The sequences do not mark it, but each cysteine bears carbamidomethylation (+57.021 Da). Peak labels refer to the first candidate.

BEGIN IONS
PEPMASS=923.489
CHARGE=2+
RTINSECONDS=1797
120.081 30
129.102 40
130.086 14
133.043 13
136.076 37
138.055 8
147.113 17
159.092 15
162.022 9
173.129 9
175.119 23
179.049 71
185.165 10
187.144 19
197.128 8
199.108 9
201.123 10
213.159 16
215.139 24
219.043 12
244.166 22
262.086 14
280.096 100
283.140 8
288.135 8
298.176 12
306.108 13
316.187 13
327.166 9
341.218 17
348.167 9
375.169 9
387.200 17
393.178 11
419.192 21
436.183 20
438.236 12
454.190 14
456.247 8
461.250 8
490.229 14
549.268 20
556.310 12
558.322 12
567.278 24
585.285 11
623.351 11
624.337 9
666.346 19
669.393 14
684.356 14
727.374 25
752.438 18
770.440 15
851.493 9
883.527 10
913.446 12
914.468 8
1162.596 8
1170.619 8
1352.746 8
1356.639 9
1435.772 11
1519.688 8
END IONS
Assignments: y(1) = 179.05, y(2) = 280.10, y(3) = 393.18, y(10) = 1162.60, b(6) = 585.29, b(7) = 684.36, b(13) = 1352.75, y(2)-H2O = 262.09, y(3)-H2O = 375.17, b(5)-H2O = 454.19, b(6)-H2O = 567.28, b(7)-H2O = 666.35, b(14)-H2O = 1435.77, precursor-H2O++ = 914.47, int. TLT-H2O = 298.18, int. TLT = 316.19, int. PTQ = 327.17, Imm-C(cam) = 133.04
Likeliest peptide: ESGPTLVKPTQTLTLTC
How sure: 90%
Modifications: only the fixed ones; Chemical formula: C79H136N20O28S; Theoretical neutral mass: 1844.9554 Da; Explained intensity: 35%; Bonds covered: 6 of 16; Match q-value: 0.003; Protein match: Immunoglobulin heavy variable 2-5 (IGHV2-5, P01817); Species: Homo sapiens; Measured neutral mass: 1844.963 Da; Stretches of unproven order: E1-L6, K8-L13

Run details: Organism(s): Homo sapiens. Proteins were digested with trypsin. Fragmentation by HCD; spectra measured on Q Exactive HF.